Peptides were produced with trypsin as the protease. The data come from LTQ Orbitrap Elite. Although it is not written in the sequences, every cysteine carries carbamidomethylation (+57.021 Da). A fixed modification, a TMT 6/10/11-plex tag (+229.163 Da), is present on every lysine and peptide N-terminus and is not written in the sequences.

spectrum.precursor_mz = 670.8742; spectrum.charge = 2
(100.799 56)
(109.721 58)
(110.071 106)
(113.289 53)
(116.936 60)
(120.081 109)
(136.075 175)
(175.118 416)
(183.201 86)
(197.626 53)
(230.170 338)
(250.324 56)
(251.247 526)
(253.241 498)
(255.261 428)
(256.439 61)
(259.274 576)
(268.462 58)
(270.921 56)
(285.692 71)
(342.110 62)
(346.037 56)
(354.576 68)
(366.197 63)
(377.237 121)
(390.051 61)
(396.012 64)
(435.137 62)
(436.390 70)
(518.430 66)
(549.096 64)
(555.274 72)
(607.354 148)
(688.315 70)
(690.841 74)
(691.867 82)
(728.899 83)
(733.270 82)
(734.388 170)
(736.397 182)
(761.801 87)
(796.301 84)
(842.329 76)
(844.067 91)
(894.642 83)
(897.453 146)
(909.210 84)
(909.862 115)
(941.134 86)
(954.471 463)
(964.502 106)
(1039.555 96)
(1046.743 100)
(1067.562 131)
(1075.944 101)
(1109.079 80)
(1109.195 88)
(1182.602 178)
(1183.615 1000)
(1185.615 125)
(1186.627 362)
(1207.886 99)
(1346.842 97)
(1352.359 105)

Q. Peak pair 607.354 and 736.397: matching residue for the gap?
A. The step is 129.043; glutamate (E) has residue mass 129.043 and matches it.

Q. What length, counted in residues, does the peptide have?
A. 9 residues.

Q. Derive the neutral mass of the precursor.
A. 1339.734 Da, found by subtracting 1.00728 from the m/z and multiplying the difference by 2.

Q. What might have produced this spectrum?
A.
- FVEEYGLVR (prob. 0.99)

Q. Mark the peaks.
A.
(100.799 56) [?]
(109.721 58) [?]
(110.071 106) [?]
(113.289 53) [?]
(116.936 60) [?]
(120.081 109) [F immonium]
(136.075 175) [Y immonium]
(175.118 416) [y1]
(183.201 86) [?]
(197.626 53) [?]
(230.170 338) [cleaved tag]
(250.324 56) [?]
(251.247 526) [?]
(253.241 498) [?]
(255.261 428) [?]
(256.439 61) [?]
(259.274 576) [?]
(268.462 58) [?]
(270.921 56) [?]
(285.692 71) [?]
(342.110 62) [?]
(346.037 56) [?]
(354.576 68) [?]
(366.197 63) [?]
(377.237 121) [b1]
(390.051 61) [?]
(396.012 64) [?]
(435.137 62) [?]
(436.390 70) [?]
(518.430 66) [?]
(549.096 64) [?]
(555.274 72) [?]
(607.354 148) [y5]
(688.315 70) [?]
(690.841 74) [?]
(691.867 82) [?]
(728.899 83) [?]
(733.270 82) [?]
(734.388 170) [b4]
(736.397 182) [y6]
(761.801 87) [?]
(796.301 84) [?]
(842.329 76) [?]
(844.067 91) [?]
(894.642 83) [?]
(897.453 146) [b5]
(909.210 84) [?]
(909.862 115) [?]
(941.134 86) [?]
(954.471 463) [b6]
(964.502 106) [y8]
(1039.555 96) [?]
(1046.743 100) [?]
(1067.562 131) [b7]
(1075.944 101) [?]
(1109.079 80) [?]
(1109.195 88) [?]
(1182.602 178) [?]
(1183.615 1000) [?]
(1185.615 125) [?]
(1186.627 362) [?]
(1207.886 99) [?]
(1346.842 97) [?]
(1352.359 105) [?]

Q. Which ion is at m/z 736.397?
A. m/z 736.397, ion y6, the last 6 residues (EYGLVR), charge 1+.

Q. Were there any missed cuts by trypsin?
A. The peptide contains none.

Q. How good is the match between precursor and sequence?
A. With a calculated m/z of 670.8742, the error comes to 0.0 ppm.